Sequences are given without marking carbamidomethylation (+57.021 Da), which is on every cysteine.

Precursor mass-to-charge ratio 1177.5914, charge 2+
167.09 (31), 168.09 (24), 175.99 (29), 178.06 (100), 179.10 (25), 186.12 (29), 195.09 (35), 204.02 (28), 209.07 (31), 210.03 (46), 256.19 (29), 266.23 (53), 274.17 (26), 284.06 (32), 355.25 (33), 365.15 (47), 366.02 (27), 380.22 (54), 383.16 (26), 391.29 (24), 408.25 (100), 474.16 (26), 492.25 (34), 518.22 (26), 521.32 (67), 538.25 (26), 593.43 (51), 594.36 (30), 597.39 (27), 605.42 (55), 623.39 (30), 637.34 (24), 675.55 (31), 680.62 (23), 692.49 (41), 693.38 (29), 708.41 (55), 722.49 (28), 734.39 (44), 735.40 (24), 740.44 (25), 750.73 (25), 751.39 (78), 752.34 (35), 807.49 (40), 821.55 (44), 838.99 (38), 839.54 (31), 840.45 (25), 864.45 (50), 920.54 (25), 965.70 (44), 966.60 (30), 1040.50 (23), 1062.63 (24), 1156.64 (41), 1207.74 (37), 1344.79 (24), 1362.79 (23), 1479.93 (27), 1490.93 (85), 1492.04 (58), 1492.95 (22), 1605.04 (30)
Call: [Carbamyl]-AVGHLDDLPGTLSDLSDLHAHK
P(correct): 0.35
Peak labels: [(186.12, "a2"), (266.23, "y2-H2O"), (355.25, "y3"), (380.22, "a4"), (408.25, "b4"), (492.25, "y4"), (521.32, "b5"), (605.42, "y5"), (751.39, "b7"), (752.34, "b7+i"), (807.49, "y7"), (864.45, "b8"), (920.54, "y8"), (1490.93, "y14"), (1492.04, "y14+i")]

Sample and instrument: For digestion, trypsin was used. The experiment used HCD for fragmentation. Low-resolution MS/MS; allow 0.5 m/z on fragment masses.